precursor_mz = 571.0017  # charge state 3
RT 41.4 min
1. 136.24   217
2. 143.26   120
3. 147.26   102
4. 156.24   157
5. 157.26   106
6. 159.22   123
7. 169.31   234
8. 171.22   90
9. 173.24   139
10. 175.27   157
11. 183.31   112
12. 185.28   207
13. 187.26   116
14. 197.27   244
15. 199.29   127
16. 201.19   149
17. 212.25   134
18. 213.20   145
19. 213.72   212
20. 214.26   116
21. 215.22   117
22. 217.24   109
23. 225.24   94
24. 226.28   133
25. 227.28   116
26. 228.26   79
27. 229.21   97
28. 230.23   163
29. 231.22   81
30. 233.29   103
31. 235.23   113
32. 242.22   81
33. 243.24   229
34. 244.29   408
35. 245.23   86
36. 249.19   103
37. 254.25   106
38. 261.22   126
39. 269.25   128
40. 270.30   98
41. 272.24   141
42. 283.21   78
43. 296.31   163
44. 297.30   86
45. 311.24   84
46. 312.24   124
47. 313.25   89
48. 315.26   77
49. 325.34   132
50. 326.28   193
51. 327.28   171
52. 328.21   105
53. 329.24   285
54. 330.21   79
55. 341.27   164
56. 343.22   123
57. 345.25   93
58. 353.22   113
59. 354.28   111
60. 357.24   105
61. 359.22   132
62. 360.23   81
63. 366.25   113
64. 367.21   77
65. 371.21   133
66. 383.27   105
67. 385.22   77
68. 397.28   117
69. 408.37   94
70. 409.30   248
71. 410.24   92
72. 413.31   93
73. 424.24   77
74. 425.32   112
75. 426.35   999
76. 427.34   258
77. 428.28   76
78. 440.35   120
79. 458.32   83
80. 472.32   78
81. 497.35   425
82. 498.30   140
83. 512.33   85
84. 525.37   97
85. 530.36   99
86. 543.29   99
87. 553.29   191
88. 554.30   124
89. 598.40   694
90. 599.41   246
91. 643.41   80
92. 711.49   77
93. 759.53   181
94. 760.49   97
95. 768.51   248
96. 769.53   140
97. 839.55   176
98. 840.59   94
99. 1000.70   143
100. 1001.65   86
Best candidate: TKPVVSFIAGITAPPGR, confident
Chemical formula: C79H131N21O21
Theoretical neutral mass: 1709.9828 Da
Share of listed intensity explained: 39%
Bond coverage: 10 of 16
Fragment annotation: y1 at 175.27; b2-H2O at 212.25; b2-NH3 at 213.20; b4++ or y4++ at 213.72; y2-NH3 at 215.22; b2 at 230.23; y3-H2O at 311.24; y3-NH3 at 312.24; y3 at 329.24; y8++ at 385.22; b4-H2O or y4-H2O at 408.37; b4-NH3 or y4-NH3 at 409.30; y4 or b4 at 426.35; b9++ at 472.32; y5 at 497.35; y5 iso1 at 498.30; b5 at 525.37; y6 at 598.40; y6 iso1 at 599.41; y7 at 711.49; b7 at 759.53; b7 iso1 at 760.49; y8 at 768.51; y8 iso1 at 769.53; y9 at 839.55; y9 iso1 at 840.59; b10 at 1000.70; b10 iso1 at 1001.65

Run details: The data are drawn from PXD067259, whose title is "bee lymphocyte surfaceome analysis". Origin (species): Apis mellifera. Digestion was done with trypsin. For these measurements the instrument was Orbitrap Exploris 240 and fragmentation was done by HCD. Fragment m/z values are accurate only to about 0.5.